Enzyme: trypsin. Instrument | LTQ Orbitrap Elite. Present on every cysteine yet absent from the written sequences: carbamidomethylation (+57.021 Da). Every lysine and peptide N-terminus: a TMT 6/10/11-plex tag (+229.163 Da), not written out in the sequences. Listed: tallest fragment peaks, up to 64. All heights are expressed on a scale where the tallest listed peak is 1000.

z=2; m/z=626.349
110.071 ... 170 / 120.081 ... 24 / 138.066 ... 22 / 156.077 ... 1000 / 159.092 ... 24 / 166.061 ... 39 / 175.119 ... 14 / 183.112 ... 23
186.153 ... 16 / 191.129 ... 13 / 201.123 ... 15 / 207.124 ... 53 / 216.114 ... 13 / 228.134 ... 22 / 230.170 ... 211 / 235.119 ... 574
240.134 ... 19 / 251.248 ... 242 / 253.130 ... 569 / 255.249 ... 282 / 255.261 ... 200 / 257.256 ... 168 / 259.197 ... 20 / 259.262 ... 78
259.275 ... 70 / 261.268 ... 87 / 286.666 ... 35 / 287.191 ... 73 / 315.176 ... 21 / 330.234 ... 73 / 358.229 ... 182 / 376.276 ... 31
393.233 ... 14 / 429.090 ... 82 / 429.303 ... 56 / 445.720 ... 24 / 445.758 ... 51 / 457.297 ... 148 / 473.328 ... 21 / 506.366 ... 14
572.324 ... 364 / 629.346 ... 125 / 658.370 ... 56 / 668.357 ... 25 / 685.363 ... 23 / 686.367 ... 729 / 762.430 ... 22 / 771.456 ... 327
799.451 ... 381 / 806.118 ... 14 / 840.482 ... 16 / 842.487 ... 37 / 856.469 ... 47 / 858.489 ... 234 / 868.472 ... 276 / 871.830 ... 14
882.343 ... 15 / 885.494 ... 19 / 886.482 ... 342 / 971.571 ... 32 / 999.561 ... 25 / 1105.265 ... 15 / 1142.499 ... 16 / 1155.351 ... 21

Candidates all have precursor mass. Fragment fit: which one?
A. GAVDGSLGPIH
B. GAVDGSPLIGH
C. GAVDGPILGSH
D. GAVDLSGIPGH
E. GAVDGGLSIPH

E, i.e. GAVDGGLSIPH.

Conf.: 0.99
Fragment assignments: 156.077 [y1], 686.367 [b6], 235.119 [y2-H2O], 253.130 [y2], 799.451 [b7], 572.324 [b4], 886.482 [b8], 771.456 [a7], 868.472 [b8-H2O], 858.489 [a8], 230.170 [intact tag], 358.229 [b2], 110.071 [immonium H], 457.297 [b3], 629.346 [b5], 287.191 [b1], 330.234 [a2], 429.303 [a3], 658.370 [a6], 971.571 [a9], 668.357 [b6-H2O], 999.561 [b9], 183.112 [internal-LS-H2O], 138.066 [y1-H2O], 228.134 [internal-GGL], 259.197 [a1], 201.123 [internal-LS]